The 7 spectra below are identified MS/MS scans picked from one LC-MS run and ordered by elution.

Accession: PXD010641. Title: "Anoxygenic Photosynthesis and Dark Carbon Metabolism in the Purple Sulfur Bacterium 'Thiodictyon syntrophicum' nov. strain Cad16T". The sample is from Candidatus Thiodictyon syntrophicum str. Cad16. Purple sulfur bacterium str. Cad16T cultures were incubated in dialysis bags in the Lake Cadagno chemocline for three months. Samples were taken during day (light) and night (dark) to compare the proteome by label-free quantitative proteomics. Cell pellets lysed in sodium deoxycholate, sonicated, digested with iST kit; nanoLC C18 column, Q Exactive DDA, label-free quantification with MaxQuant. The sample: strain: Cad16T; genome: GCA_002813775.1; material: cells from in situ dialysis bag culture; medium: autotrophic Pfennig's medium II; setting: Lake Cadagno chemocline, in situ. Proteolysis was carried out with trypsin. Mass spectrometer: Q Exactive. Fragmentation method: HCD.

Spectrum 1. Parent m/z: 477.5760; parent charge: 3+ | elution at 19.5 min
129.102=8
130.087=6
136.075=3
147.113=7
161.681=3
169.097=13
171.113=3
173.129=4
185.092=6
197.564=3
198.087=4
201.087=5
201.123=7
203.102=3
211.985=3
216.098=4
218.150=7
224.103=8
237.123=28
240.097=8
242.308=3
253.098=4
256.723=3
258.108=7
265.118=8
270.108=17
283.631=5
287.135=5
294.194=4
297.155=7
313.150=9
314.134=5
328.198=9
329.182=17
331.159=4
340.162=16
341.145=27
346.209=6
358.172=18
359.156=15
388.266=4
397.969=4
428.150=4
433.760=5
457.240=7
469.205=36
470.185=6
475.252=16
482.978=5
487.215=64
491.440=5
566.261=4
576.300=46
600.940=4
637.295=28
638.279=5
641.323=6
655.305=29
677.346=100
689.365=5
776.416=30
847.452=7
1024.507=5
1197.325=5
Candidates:
* QSAAEPAVTTEQAK - 99%
Assigned peaks: 129.10 is y1-H2O+; 130.09 is y1-NH3+; 147.11 is y1+; 169.10 is internal PA; 171.11 is internal AV; 185.09 is internal TT-H2O; 198.09 is b2-H2O+; 201.09 is internal AE; 201.12 is y2-NH3+; 203.10 is internal TT; 216.10 is b2+; 218.15 is y2+; 240.10 is internal EQ-H2O; 258.11 is internal EQ; 270.11 is b3-NH3+; 287.14 is b3+; 328.20 is y3-H2O+; 329.18 is y3-NH3+; 340.16 is b4-H2O+; 341.15 is b4-NH3+; 346.21 is y3+; 358.17 is b4+; 359.16 is internal TEQ; 457.24 is y4-H2O+; 469.21 is b5-H2O+; 470.19 is b5-NH3+; 475.25 is y4+; 487.22 is b5+; 566.26 is b6-H2O+; 576.30 is y5+; 637.30 is b7-H2O+; 638.28 is b7-NH3+; 655.31 is b7+; 677.35 is y6+; 776.42 is y7+; 847.45 is y8+

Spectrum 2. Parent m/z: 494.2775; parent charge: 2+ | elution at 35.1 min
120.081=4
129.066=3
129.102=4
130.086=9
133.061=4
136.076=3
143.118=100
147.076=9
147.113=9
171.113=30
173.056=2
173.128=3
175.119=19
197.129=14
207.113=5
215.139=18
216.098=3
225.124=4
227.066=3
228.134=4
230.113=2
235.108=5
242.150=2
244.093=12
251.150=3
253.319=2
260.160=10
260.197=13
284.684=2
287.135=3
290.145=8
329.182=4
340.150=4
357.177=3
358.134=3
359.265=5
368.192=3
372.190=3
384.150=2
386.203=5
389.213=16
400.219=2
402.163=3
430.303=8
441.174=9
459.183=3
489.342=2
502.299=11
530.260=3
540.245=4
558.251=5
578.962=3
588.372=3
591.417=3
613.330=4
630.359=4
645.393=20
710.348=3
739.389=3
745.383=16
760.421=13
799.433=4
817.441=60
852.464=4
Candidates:
* GLGDGSAAVIK - 99%
Assigned peaks: 129.10 is y1-H2O+; 130.09 is y1-NH3+; 143.12 is a2+; 147.11 is y1+; 171.11 is b2+; 173.06 is internal GD; 216.10 is internal GSA; 228.13 is b3+; 230.11 is internal SAA; 242.15 is internal AAV; 260.20 is y2+; 287.14 is internal GSAA; 329.18 is internal SAAV; 359.27 is y3+; 400.22 is y9-H2O++; 430.30 is y4+; 530.26 is a7+; 540.25 is b7-H2O+; 558.25 is b7+; 588.37 is y6+; 645.39 is y7+; 710.35 is b9-H2O+; 760.42 is y8+; 799.43 is y9-H2O+; 817.44 is y9+
Probably mixed in: EIDQIVDR (2+, m/z 494.26): 175.12 is y1+; 290.15 is y2+; 389.21 is y3+; 502.30 is y4+; 630.36 is y5+; 745.38 is y6+

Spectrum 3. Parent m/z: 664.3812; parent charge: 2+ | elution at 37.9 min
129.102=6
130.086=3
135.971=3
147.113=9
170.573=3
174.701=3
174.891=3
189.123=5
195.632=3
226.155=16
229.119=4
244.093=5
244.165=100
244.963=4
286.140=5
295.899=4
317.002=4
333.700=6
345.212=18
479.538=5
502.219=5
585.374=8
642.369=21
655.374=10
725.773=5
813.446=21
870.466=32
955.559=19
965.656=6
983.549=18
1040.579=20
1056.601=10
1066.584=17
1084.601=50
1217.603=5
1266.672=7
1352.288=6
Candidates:
* RVEVTVEGITPK - 90%
Assigned peaks: 129.10 is y1-H2O+; 130.09 is y1-NH3+; 147.11 is y1+; 226.16 is y2-H2O+; 229.12 is internal VE; 244.17 is y2+; 286.14 is internal VEG; 333.70 is b6-H2O++; 345.21 is y3+; 655.37 is p-H2O++; 813.45 is b7+; 870.47 is b8+; 955.56 is a9+; 983.55 is b9+; 1056.60 is a10+; 1066.58 is b10-H2O+; 1084.60 is b10+

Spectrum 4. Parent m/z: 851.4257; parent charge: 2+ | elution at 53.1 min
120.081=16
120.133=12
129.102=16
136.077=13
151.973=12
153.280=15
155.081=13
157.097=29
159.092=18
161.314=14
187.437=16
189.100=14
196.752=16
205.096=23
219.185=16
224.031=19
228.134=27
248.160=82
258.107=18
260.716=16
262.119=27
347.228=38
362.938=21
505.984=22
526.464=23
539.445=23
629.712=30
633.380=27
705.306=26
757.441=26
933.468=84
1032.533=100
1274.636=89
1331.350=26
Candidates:
* VGAEANQVDGEWVVTK - 90%
Assigned peaks: 129.10 is a2+; 157.10 is b2+; 159.09 is W immonium; 228.13 is b3+; 248.16 is y2+; 258.11 is internal GAE; 347.23 is y3+; 933.47 is y8+; 1032.53 is y9+; 1274.64 is y11+

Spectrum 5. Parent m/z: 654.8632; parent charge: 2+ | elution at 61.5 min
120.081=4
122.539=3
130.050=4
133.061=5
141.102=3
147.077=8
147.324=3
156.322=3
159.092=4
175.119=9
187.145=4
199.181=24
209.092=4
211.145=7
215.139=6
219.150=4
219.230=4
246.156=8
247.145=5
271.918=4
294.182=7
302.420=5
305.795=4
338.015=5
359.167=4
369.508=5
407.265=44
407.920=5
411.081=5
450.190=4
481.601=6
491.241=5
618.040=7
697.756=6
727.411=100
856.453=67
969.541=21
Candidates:
* EPLIEPLAAEAR - 90%
Assigned peaks: 175.12 is y1+; 209.09 is b2-H2O+; 211.15 is internal PL; 246.16 is y2+; 727.41 is y7+; 856.45 is y8+; 969.54 is y9+

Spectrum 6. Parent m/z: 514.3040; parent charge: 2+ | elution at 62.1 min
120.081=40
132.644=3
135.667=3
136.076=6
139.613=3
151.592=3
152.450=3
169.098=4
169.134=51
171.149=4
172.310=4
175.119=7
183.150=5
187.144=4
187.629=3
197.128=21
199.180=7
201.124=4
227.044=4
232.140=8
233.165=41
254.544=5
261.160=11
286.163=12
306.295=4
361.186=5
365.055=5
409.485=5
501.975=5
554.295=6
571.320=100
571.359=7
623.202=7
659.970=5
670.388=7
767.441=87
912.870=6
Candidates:
* IFPVPLEGR - 90%
Assigned peaks: 120.08 is F immonium; 169.13 is internal PV-CO; 175.12 is y1+; 197.13 is internal PV; 232.14 is y2+; 233.17 is a2+; 261.16 is b2+; 286.16 is y5++; 361.19 is y3+; 554.30 is y5-NH3+; 571.32 is y5+; 670.39 is y6+; 767.44 is y7+

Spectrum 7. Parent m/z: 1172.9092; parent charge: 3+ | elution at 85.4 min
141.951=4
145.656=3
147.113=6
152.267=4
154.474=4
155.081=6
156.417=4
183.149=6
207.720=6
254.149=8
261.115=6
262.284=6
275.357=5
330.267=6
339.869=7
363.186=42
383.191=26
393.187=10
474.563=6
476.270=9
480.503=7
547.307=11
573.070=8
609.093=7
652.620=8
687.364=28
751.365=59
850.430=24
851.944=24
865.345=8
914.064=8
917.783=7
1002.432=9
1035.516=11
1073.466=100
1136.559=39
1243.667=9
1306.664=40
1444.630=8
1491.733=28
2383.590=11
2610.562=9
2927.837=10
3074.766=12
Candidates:
* TPGHPEYGYAPGVETTTGPLGQGITNAVGM[Oxidation]ALSEK - 90%
Assigned peaks: 147.11 is y1+; 155.08 is internal PG; 254.15 is internal PGV; 363.19 is y3+; 383.19 is internal PGVE; 393.19 is b4+; 476.27 is y4+; 547.31 is y5+; 687.36 is y7-CH4SO+; 751.37 is y7+; 850.43 is y8+; 1002.43 is b9+; 1035.52 is y10+; 1073.47 is b10+; 1136.56 is y11+; 1306.66 is y13+; 1491.73 is y15+